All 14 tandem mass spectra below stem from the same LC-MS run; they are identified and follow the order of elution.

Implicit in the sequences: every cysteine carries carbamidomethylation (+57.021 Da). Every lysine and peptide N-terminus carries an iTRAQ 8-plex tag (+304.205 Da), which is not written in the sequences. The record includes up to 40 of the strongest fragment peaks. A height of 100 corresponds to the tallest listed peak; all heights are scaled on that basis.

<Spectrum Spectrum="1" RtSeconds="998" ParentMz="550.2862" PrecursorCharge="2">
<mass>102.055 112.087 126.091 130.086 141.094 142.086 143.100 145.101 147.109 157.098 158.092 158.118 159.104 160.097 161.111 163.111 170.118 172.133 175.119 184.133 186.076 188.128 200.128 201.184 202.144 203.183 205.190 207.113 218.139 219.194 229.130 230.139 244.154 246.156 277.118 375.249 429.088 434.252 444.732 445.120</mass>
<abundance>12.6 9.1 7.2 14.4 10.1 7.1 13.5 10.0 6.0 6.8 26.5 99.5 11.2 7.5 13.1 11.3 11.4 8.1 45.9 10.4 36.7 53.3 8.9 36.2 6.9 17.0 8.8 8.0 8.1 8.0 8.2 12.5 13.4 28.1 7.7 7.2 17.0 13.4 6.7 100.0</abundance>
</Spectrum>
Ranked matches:
* EGSFEAR, 99%
Modified residues: only the fixed ones
Elemental formula: C40[13C]7H74N13[15N]O16
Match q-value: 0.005
Order not shown by the fragments: G2-E5
Annotated peaks:
y1 175.119
y2 246.156
b1 434.252
y1-NH3 158.092
y2-NH3 229.130
imm(E) 102.055
imm(R-NH3) 112.087

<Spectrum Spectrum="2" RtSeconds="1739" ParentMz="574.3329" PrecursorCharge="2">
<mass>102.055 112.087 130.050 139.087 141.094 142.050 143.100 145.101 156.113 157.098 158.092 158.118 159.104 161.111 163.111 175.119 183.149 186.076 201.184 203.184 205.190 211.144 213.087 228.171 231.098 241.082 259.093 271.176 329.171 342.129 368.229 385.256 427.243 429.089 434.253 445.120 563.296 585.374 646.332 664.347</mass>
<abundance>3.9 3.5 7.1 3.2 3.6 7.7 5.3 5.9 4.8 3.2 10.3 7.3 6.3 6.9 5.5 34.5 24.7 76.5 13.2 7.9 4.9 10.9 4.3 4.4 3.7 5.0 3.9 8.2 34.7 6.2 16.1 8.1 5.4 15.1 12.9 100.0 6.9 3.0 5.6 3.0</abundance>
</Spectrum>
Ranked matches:
* EETVPLR, 99%
Modified residues: only the fixed ones
Elemental formula: C43[13C]7H86N13[15N]O16
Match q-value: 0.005
Order not shown by the fragments: P5-L6
Annotated peaks:
y1 175.119
y3 385.256
y5 585.374
b1 434.253
b2 563.296
b3 664.347
y1-NH3 158.092
y2-NH3 271.176
y3-NH3 368.229
b3-H2O 646.332
imm(E) 102.055
imm(R-NH3) 112.087

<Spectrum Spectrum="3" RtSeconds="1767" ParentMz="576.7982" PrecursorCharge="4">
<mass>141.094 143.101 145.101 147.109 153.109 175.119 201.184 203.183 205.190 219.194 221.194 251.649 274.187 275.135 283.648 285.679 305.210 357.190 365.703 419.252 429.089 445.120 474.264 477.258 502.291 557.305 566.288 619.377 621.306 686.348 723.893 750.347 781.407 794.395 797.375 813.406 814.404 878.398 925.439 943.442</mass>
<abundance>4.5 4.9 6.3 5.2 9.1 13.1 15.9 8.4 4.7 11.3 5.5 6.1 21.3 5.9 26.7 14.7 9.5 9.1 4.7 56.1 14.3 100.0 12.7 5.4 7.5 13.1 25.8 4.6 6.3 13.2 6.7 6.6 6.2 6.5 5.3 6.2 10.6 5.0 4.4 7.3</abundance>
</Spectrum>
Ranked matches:
* NM[Oxidation]LDAKEQEM[Oxidation]AEVR, 99%
Modified residues: oxidation on M2 and oxidation on M10
Elemental formula: C81[13C]14H162N26[15N]2O33S2
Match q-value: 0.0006
Order not shown by the fragments: A5-E7, A11-E12
Annotated peaks:
y1 175.119
y2 274.187
y4 474.264
y5 621.306
y6 750.347
y7 878.398
y11(2+) 813.406
y13(2+) 943.442
b1 419.252
b2 566.288
b4 794.395
y5-CH4SO 557.305
y6-CH4SO 686.348
y7-CH4SO 814.404
y11-CH4SO(2+) 781.407
b2-CH4SO 502.291
int. DAK 619.377
whole tag 305.210

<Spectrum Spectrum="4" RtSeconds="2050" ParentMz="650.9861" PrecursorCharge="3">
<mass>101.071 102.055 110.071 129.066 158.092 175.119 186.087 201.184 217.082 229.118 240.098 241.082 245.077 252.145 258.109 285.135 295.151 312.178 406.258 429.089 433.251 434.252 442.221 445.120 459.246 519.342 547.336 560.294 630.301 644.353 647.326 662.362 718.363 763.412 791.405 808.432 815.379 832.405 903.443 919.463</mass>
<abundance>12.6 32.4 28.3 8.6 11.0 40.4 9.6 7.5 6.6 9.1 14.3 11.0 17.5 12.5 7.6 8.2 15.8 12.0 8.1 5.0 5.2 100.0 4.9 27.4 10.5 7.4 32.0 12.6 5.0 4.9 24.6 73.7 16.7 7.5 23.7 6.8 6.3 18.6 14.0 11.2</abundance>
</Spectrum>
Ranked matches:
* EIDEQEANASTFHR, 99%
Modified residues: only the fixed ones
Elemental formula: C75[13C]7H127N24[15N]O30
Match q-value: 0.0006
Order not shown by the fragments: none
Annotated peaks:
y1 175.119
y2 312.178
y3 459.246
y4 560.294
y5 647.326
y6 718.363
y7 832.405
y8 903.443
b1 434.252
b2 547.336
b3 662.362
b4 791.405
b5 919.463
y1-NH3 158.092
y2-NH3 295.151
y3-NH3 442.221
y5-NH3 630.301
y7-NH3 815.379
b3-H2O 644.353
a1 406.258
a2 519.342
a4 763.412
int. AN 186.087
int. DE-CO 217.082
int. ID 229.118
int. EQ-H2O 240.098
int. DE 245.077
int. EQ 258.109
int. FH 285.135
imm(Q) 101.071
imm(E) 102.055
imm(H) 110.071

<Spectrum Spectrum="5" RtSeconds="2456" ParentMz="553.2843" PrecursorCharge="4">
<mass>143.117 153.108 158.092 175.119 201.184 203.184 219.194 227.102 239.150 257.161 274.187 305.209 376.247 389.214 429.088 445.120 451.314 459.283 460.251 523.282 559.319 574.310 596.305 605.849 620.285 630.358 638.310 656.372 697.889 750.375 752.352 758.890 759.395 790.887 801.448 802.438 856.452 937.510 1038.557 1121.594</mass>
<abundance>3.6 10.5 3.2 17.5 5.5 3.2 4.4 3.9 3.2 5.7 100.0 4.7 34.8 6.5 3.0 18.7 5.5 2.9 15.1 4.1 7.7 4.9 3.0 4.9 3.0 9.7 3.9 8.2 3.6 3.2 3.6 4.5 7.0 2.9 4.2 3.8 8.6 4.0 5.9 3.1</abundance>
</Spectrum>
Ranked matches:
* AM[Oxidation]DNM[Oxidation]TVRVPEAVADVR, 99%
Modified residues: oxidation on M2 and oxidation on M5
Elemental formula: C84[13C]7H156N27[15N]O31S2
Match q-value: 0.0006
Order not shown by the fragments: V7-V9
Annotated peaks:
y1 175.119
y2 274.187
y3 389.214
y4 460.251
y5 559.319
y6 630.358
y7 759.395
y8 856.452
y11(2+) 605.849
y12(2+) 656.372
b1 376.247
b2 523.282
b3 638.310
b4 752.352
b11(2+) 790.887
y1-NH3 158.092
y2-NH3 257.161
y9-H2O 937.510
b2-CH4SO 459.283
b3-CH4SO 574.310
int. PE 227.102
whole tag 305.209

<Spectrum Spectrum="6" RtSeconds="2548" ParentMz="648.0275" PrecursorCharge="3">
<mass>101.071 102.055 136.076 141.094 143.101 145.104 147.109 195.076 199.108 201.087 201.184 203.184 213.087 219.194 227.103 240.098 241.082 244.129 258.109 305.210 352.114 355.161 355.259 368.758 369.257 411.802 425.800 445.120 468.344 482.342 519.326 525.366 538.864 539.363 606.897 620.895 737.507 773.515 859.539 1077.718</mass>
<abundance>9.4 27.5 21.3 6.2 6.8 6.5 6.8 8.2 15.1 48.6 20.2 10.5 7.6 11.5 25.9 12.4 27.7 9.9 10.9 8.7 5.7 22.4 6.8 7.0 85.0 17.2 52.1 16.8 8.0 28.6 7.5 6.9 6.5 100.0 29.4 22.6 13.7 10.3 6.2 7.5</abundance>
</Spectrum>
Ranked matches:
* KILNYPEQEEA, 99%
Modified residues: only the fixed ones
Elemental formula: C73[13C]14H140N20[15N]2O27
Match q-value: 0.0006
Order not shown by the fragments: P6-A11
Annotated peaks:
b1 737.507
b1(2+) 369.257
b2(2+) 425.800
b3(2+) 482.342
b4 1077.718
b4(2+) 539.363
b5(2+) 620.895
y2-H2O 201.087
int. PE-CO 199.108
int. PE 227.103
int. EQ-H2O 240.098
int. EQ 258.109
int. PEQ 355.161
imm(Q) 101.071
imm(E) 102.055
imm(Y) 136.076
whole tag 305.210

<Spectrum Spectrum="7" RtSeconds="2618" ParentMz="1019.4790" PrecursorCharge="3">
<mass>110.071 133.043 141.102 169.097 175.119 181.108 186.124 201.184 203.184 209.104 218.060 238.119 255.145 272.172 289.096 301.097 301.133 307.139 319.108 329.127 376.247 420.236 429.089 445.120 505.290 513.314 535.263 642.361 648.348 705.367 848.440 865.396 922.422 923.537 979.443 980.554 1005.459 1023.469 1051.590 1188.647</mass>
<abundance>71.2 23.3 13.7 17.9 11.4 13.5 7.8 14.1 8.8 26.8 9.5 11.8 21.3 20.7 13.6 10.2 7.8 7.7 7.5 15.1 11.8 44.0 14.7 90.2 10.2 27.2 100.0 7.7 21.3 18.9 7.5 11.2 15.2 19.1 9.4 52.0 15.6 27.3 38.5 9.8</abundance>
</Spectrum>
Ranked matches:
* DDIGCGTPACSACGAAHAGPALELQPR, 99%
Modified residues: only the fixed ones
Elemental formula: C118[13C]7H202N39[15N]O43S3
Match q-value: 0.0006
Order not shown by the fragments: P8-A16, P20-L22, L24-Q25
Annotated peaks:
y1 175.119
y2 272.172
y4 513.314
y5 642.361
y8 923.537
y9 980.554
y10 1051.590
y11 1188.647
b1 420.236
b2 535.263
b3 648.348
b4 705.367
b5 865.396
b6 922.422
b7 1023.469
y2-NH3 255.145
b7-H2O 1005.459
int. PA-CO 141.102
int. PA 169.097
int. AH-CO 181.108
int. AH 209.104
int. GC 218.060
int. ACG 289.096
int. CGT-H2O 301.097
int. CGT 319.108
int. PAC 329.127
imm(H) 110.071
imm(C(cam)) 133.043

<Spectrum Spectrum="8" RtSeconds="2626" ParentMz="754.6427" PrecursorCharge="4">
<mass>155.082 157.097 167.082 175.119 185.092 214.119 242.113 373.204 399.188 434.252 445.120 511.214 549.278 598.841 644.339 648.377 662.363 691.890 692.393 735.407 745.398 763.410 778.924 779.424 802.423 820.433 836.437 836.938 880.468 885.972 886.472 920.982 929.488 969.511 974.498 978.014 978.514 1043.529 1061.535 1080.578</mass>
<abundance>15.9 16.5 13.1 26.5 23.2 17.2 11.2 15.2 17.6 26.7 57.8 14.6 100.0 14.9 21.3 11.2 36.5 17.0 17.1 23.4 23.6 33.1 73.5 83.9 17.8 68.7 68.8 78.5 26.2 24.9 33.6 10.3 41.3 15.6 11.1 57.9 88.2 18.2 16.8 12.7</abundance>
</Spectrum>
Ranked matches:
* EDITGPGSPSVDSSSVVTVPRPSTPSR, 99%
Modified residues: only the fixed ones
Elemental formula: C120[13C]7H211N36[15N]O47
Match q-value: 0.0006
Order not shown by the fragments: P6-G7, V17-R21, P22-S26
Annotated peaks:
y1 175.119
y6 644.339
y11(2+) 598.841
y12(2+) 648.377
y13(2+) 691.890
y14(2+) 735.407
y15(2+) 778.924
y16(2+) 836.437
y17(2+) 885.972
y18(2+) 929.488
y19(2+) 978.014
b1 434.252
b2 549.278
b3 662.363
b4 763.410
b5 820.433
b7 974.498
b8 1061.535
y8-NH3 880.468
y10-NH3 1080.578
y18-NH3(2+) 920.982
y19-NH3(2+) 969.511
b4-H2O 745.398
b5-H2O 802.423
b8-H2O 1043.529
int. GP 155.082
int. SP-CO 157.097
int. SP-H2O 167.082
int. SP 185.092
int. PGS 242.113
int. SSVV 373.204
int. PSVD 399.188
y13(2+)+i 692.393
y15(2+)+i 779.424
y16(2+)+i 836.938
y17(2+)+i 886.472
y19(2+)+i 978.514

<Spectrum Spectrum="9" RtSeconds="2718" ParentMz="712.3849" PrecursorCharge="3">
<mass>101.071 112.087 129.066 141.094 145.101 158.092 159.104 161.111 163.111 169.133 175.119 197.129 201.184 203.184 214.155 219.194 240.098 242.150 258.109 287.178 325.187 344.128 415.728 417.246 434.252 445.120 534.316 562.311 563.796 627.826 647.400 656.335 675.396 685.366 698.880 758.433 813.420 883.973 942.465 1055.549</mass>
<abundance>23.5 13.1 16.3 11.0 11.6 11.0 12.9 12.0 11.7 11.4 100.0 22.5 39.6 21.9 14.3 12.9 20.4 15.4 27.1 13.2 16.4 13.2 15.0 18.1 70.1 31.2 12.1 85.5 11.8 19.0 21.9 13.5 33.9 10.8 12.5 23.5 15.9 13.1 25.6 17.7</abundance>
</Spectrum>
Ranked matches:
* EQIM[Oxidation]LQIEQERLER, 99%
Modified residues: oxidation on M4
Elemental formula: C83[13C]7H155N26[15N]O30S
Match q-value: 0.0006
Order not shown by the fragments: M4-E8, Q9-E10, L12-E13
Annotated peaks:
y1 175.119
y3 417.246
y4(2+) 287.178
y6(2+) 415.728
b1 434.252
b2 562.311
b3 675.396
y1-NH3 158.092
y5-NH3 685.366
y6-NH3 813.420
y7-NH3 942.465
y8-NH3 1055.549
b4-CH4SO 758.433
a2 534.316
a3 647.400
int. QI-CO 214.155
int. EQ-H2O 240.098
int. QI 242.150
int. EQ 258.109
imm(Q) 101.071
imm(R-NH3) 112.087

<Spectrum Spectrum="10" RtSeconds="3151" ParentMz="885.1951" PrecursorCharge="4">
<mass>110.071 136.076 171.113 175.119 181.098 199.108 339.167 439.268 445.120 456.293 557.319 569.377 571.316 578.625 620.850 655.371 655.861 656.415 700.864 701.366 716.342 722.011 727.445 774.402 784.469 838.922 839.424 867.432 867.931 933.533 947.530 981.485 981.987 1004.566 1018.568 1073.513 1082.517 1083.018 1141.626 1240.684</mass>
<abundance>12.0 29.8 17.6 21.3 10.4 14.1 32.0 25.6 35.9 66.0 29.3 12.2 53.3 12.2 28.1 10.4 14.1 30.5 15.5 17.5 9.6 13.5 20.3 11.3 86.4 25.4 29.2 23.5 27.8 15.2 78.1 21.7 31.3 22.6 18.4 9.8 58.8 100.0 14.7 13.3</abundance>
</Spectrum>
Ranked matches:
* LRETEAHVCFEGLDSDPTGTAYGASIPLAR, 99%
Modified residues: only the fixed ones
Elemental formula: C146[13C]7H241N42[15N]O51S
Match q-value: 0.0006
Order not shown by the fragments: L1-E5, L13-D14, S15-D16, P17-T20, P27-A29
Annotated peaks:
y1 175.119
y4 456.293
y5 569.377
y6 656.415
y7 727.445
y8 784.469
y9 947.530
y10 1018.568
b5 933.533
b6 1004.566
b7 1141.626
b7(2+) 571.316
b8 1240.684
b8(2+) 620.850
b9(2+) 700.864
b10(2+) 774.402
b11(2+) 838.922
b12(2+) 867.432
b12(3+) 578.625
b14(2+) 981.485
b16(2+) 1082.517
b16(3+) 722.011
y4-NH3 439.268
b16-H2O(2+) 1073.513
int. GL 171.113
int. PT-H2O 181.098
int. PT 199.108
imm(H) 110.071
imm(Y) 136.076
b9(2+)+i 701.366
b11(2+)+i 839.424
b12(2+)+i 867.931
b14(2+)+i 981.987
b16(2+)+i 1083.018

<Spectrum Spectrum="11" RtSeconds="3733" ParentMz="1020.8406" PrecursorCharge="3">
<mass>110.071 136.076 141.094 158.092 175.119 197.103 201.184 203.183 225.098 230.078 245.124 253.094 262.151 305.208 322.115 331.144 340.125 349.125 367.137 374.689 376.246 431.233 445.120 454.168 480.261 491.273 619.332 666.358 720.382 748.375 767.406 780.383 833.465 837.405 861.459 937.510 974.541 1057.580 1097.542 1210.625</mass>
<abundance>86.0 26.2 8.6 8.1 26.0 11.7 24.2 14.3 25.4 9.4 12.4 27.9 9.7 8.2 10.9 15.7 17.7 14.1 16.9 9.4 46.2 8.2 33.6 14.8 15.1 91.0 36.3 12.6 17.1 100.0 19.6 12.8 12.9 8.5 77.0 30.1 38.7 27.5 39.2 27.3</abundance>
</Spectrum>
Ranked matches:
* ADQELLM[Oxidation]YSHDNIICGITSVAFSR, 99%
Modified residues: oxidation on M7
Elemental formula: C125[13C]7H210N35[15N]O43S2
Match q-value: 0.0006
Order not shown by the fragments: M7-I13, G16-I17, S19-V20, A21-F22
Annotated peaks:
y1 175.119
y2 262.151
y4 480.261
y6 666.358
y7 767.406
y9 937.510
y10 1097.542
y11 1210.625
b1 376.246
b2 491.273
b3 619.332
b4 748.375
b5 861.459
b6 974.541
y1-NH3 158.092
y2-NH3 245.124
b7-CH4SO 1057.580
a4 720.382
a5 833.465
int. SH-CO 197.103
int. SH 225.098
int. DN 230.078
int. HD 253.094
int. SHD-H2O 322.115
int. ICG 331.144
int. SHD 340.125
int. HDN 367.137
int. SHDN 454.168
imm(H) 110.071
imm(Y) 136.076
whole tag 305.208

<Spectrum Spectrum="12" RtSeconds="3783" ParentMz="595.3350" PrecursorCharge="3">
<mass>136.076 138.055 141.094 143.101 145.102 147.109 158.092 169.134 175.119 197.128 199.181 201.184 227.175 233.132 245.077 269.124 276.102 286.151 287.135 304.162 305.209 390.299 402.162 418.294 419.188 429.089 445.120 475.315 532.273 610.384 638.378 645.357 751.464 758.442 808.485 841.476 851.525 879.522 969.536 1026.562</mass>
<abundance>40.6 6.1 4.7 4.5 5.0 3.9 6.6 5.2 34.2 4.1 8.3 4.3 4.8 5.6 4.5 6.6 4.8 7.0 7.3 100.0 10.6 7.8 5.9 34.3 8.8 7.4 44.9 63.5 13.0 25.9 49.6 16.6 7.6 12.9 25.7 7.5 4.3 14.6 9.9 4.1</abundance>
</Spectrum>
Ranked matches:
* IGYLGAM[Oxidation]LLLDER, 99%
Modified residues: oxidation on M7
Elemental formula: C73[13C]7H134N19[15N]O23S
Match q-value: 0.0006
Order not shown by the fragments: none
Annotated peaks:
y1 175.119
y2 304.162
y3 419.188
y4 532.273
y5 645.357
y6 758.442
b1 418.294
b2 475.315
b3 638.378
b4 751.464
b5 808.485
b6 879.522
b7 1026.562
y1-NH3 158.092
y2-H2O 286.151
y2-NH3 287.135
y3-NH3 402.162
y7-CH4SO 841.476
y9-CH4SO 969.536
a1 390.299
a3 610.384
a6 851.525
int. LL-CO 199.181
int. LL 227.175
int. DE 245.077
int. GAM[Oxidation] 276.102
imm(Y) 136.076
whole tag 305.209

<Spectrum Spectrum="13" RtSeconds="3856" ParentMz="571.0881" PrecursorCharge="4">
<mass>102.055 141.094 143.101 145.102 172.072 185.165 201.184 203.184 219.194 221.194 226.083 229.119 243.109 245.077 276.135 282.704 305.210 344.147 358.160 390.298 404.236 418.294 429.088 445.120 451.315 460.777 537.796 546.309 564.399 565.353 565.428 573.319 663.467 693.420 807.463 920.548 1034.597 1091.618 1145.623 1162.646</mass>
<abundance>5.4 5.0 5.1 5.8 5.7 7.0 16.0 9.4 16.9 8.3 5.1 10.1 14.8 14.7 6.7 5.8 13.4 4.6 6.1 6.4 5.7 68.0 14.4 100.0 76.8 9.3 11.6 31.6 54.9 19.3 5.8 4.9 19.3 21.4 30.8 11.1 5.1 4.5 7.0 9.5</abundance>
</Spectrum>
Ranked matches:
* IFQNLNGALDEVVLK, 99%
Modified residues: only the fixed ones
Elemental formula: C90[13C]14H173N25[15N]2O29
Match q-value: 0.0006
Order not shown by the fragments: F2-Q3, L9-V12
Annotated peaks:
y1 451.315
y2 564.399
y2(2+) 282.704
y3 663.467
b1 418.294
b3 693.420
b4 807.463
b5 920.548
b6 1034.597
b7 1091.618
b8 1162.646
b8-NH3 1145.623
a1 390.298
int. NG 172.072
int. LD 229.119
int. QN 243.109
int. DE 245.077
int. FQ 276.135
int. DEV 344.147
int. LDE 358.160
imm(E) 102.055
whole tag 305.210

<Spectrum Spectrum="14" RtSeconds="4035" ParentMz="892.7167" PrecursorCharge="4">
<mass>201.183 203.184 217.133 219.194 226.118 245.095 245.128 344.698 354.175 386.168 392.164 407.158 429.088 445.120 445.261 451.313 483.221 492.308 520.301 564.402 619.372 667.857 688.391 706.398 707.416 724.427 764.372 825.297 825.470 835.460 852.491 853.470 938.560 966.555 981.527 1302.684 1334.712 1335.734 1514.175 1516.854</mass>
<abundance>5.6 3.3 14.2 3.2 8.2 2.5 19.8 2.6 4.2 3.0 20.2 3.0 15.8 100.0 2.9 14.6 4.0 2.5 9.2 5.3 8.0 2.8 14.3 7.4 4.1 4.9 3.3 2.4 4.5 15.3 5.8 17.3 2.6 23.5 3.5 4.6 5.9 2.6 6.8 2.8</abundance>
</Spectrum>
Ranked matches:
* SGAVSFIPFM[Oxidation]PFISGFDLPQQEQCLK, 90%
Modified residues: oxidation on M10
Elemental formula: C150[13C]14H251N37[15N]2O45S2
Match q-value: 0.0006
Order not shown by the fragments: S1-A3, P8-L18, P19-Q21
Annotated peaks:
y1 451.313
y2 564.402
y3 724.427
y4 852.491
y5 981.527
y8 1334.712
y8(2+) 667.857
b3 520.301
b4 619.372
b5 706.398
b6 853.470
b7 966.555
y3-NH3 707.416
b5-H2O 688.391
b6-H2O 835.460
a3 492.308
a6 825.470
a7 938.560
int. PQQ 354.175
int. QQE 386.168
int. PFM[Oxidation] 392.164
int. SGFD 407.158
int. PQQE 483.221
y8+i 1335.734

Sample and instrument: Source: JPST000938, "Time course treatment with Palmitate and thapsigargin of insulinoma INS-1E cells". Biological source: Rattus rattus. Sample conditions: material: INS-1E insulinoma cells; strain: INS-1E. enzyme=trypsin. Spectra were acquired by HCD fragmentation; the instrument was LTQ Orbitrap Velos.